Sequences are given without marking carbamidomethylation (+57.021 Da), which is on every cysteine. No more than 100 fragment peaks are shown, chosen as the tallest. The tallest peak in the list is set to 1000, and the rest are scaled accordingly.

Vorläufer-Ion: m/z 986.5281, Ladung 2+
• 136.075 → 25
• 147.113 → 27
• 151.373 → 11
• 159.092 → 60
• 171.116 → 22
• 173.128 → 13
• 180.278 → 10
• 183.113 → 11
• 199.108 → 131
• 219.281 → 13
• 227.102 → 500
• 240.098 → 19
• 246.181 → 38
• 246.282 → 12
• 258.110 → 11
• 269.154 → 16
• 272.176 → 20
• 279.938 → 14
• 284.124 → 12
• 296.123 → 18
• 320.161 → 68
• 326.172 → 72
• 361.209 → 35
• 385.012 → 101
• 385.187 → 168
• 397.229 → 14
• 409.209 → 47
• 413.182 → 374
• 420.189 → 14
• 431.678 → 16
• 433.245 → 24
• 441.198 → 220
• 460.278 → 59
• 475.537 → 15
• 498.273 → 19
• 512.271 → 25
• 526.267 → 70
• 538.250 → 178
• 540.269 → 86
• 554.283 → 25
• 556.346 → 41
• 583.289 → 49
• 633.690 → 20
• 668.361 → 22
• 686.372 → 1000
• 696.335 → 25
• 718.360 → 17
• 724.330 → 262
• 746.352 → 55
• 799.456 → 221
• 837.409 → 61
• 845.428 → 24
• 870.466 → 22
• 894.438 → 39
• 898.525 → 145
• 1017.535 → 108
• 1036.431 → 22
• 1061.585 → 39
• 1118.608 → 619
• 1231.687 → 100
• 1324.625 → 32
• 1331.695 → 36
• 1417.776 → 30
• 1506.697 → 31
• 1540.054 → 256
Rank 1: QTVPEWIGYVIPEVDVK
ID confidence: secure, 99%
Also possible: none
PTMs: none | Error: +3.2 ppm | Explained intensity: 79% | Protein: AMP-binding enzyme (FUT82_16200, A0A0B7GZZ9) | Position in protein: 350-366 | Observed mass: 1971.042 Da | Order not shown by the fragments: Q1-E5, P12-E13
Peak identities:
136.08 → imm. Y
147.11 → y1
159.09 → imm. W
199.11 → internal-PE-CO
227.10 → internal-PE
246.18 → y2
320.16 → internal-GYV
326.17 → internal-VPE
361.21 → y3
409.21 → b4-NH3
413.18 → internal-PEW
433.25 → internal-IGYV
441.20 → internal-PEVD
460.28 → y4
526.27 → internal-PEWI
538.25 → b5-NH3
540.27 → internal-PEVDV
583.29 → internal-PEWIG
668.36 → y6-H2O
686.37 → y6
724.33 → b6-NH3
746.35 → internal-PEWIGY
799.46 → y7
837.41 → b7-NH3
894.44 → b8-NH3
898.53 → y8
1061.59 → y9
1118.61 → y10
1231.69 → y11
1417.78 → y12

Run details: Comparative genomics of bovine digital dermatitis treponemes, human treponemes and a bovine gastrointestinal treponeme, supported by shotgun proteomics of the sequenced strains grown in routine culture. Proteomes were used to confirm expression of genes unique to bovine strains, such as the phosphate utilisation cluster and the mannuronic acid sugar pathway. Digested with trypsin. Acquisition instrument: Q Exactive.